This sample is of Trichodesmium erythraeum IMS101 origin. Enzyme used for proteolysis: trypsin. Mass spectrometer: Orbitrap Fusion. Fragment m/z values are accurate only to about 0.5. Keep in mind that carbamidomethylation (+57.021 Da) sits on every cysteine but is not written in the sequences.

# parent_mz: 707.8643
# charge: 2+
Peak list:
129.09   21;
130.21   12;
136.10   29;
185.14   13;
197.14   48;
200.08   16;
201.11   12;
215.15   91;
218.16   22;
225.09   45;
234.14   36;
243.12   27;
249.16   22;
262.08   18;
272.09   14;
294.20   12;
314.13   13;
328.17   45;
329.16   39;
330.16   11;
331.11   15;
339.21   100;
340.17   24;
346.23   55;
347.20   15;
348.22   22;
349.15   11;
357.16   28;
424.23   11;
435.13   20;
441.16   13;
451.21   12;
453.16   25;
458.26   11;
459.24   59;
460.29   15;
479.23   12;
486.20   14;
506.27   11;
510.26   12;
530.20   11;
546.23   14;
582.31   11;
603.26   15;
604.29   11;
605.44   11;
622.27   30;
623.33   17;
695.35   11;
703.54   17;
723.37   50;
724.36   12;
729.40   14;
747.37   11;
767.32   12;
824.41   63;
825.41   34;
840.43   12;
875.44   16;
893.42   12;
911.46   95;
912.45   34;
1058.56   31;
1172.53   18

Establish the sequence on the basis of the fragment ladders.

The precursor sits at m/z 707.8643 with charge 2+, so the neutral mass is 1413.714 Da.

y ladder, read from the C-terminal end, beginning with water plus a proton (19.018):
y2 218.16: +199.14 = perhaps A + K/Q (order unknown)
y3 346.23: +128.07 = K/Q
y4 459.24: +113.01 = L/I
y5 622.27: +163.03 = Y
y6 723.37: +101.10 = T
y7 824.41: +101.04 = T
y8 911.46: +87.05 = S
y9 1058.56: +147.10 = F
y10 1172.53: +113.97 = N
From the end of the y ladder to the whole peptide (MH+): 242.19 = perhaps E + L/I, or K/Q + N (order unknown)

Take a proton (1.007) as the start and read the b series from the N-terminus:
b2 243.12: +242.11 = perhaps E + L/I, or K/Q + N (order unknown)
b3 357.16: +114.04 = N

The steps fix [242.11 Da]NFSTTYL(K/Q)[199.14 Da], where a mass stands for residues that they leave open. I and L are not distinguished.

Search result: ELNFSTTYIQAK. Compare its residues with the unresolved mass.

242.11 Da is EL, whose residues add up to 242.127.
199.14 Da is AK, whose residues add up to 199.132.
Its calculated mass is 1413.714 Da, and the precursor gives 1413.714.

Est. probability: 0.99
What each peak is: 129.09: y1-H2O, 136.10: imm(Y), 200.08: y2-H2O, 215.15: a2, 218.16: y2, 225.09: b2-H2O, 243.12: b2, 328.17: y3-H2O, 339.21: b3-H2O, 346.23: y3, 357.16: b3, 441.16: y4-H2O, 459.24: y4, 460.29: y4 13C, 486.20: b4-H2O, 622.27: y5, 723.37: y6, 724.36: y6 13C, 824.41: y7, 825.41: y7 13C, 893.42: y8-H2O, 911.46: y8, 912.45: y8 13C, 1058.56: y9, 1172.53: y10